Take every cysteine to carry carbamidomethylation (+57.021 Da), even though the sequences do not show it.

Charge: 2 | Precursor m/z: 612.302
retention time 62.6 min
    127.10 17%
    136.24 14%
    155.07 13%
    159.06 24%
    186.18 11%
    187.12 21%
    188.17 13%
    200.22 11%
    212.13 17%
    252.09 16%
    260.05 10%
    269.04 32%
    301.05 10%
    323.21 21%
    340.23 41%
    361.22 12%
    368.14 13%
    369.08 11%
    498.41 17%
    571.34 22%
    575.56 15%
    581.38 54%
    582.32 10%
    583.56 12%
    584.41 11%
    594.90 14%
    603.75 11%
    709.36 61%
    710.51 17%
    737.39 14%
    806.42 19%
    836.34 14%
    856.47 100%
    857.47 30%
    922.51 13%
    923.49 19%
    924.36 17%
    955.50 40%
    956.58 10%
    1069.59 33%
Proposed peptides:
1) GPNVFQGYWR: 0.99
Formula: C58H78N16O14; Theoretical neutral mass: 1222.5883 Da; Explained intensity: 63%; Backbone bonds with an ion: 6 of 9; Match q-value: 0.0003; Observed mass: 1222.589 Da; Order not shown by the fragments: G1-P2, G7-Y8, W9-R10
Peak annotations:
* 127.10 = a2
* 136.24 = immonium Y
* 155.07 = b2
* 159.06 = immonium W
* 252.09 = b3-NH3
* 269.04 = b3
* 340.23 = a4
* 361.22 = y2
* 368.14 = b4
* 581.38 = y4
* 582.32 = y4 isotope
* 709.36 = y5
* 710.51 = y5 isotope
* 856.47 = y6
* 857.47 = y6 isotope
* 955.50 = y7
* 956.58 = y7 isotope
* 1069.59 = y8

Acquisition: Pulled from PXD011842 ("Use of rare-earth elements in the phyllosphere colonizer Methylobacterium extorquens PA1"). Biological source: Methylorubrum extorquens PA1. The sample: strain: PA1; material: bacterial cells. For digestion, trypsin was used. Fragmentation: HCD; instrument: Orbitrap Fusion. MS2 resolution: low (0.5 m/z tolerance).